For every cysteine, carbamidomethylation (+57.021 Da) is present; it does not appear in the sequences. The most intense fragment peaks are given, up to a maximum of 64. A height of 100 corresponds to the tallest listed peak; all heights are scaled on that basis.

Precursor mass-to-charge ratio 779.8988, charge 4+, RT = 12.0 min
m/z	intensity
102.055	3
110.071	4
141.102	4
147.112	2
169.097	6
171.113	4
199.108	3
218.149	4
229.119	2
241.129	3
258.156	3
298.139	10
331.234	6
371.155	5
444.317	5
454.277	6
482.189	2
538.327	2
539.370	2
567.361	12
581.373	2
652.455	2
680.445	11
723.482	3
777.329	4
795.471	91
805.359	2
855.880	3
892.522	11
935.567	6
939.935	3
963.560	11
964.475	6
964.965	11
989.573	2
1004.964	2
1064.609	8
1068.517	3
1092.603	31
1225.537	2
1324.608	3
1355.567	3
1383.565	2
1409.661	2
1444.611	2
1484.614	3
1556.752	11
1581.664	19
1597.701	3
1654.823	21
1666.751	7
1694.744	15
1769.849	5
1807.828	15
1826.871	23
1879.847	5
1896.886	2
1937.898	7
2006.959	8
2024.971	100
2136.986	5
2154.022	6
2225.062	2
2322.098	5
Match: TRPVILDPAEPTGDVGGGDRWCWHLLAK [very strong, 99%]
Theoretical neutral mass: 3115.5662 Da | Precursor mass error: -0.0 ppm | Matched intensity: 74% | Backbone bonds with an ion: 16 of 27 | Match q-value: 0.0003 | Observed mass: 3115.566 Da
Peak labels:
immonium E	102.055
immonium H	110.071
int PA-CO	141.102
y1	147.112
int PA	169.097
int PT-CO	171.113
int PT	199.108
y2	218.149
int LD	229.119
b2-NH3	241.129
b2	258.156
int PAE	298.139
y3	331.234
int PTGD	371.155
y4	444.317
b4	454.277
b5	567.361
y5	581.373
b6	680.445
b7	795.471
b8	892.522
a9	935.567
b9	963.560
a10	1064.609
b10	1092.603
y14	1654.823
y15	1769.849
y16	1826.871
y18-H2O	2006.959
y18	2024.971
y19-NH3	2136.986
y19	2154.022
y20	2225.062
y21	2322.098

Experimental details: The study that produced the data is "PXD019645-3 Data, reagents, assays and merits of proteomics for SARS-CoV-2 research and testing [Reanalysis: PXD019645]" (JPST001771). The sample: material: cells. The proteins were cleaved with trypsin. MS instrument: Orbitrap Fusion Lumos.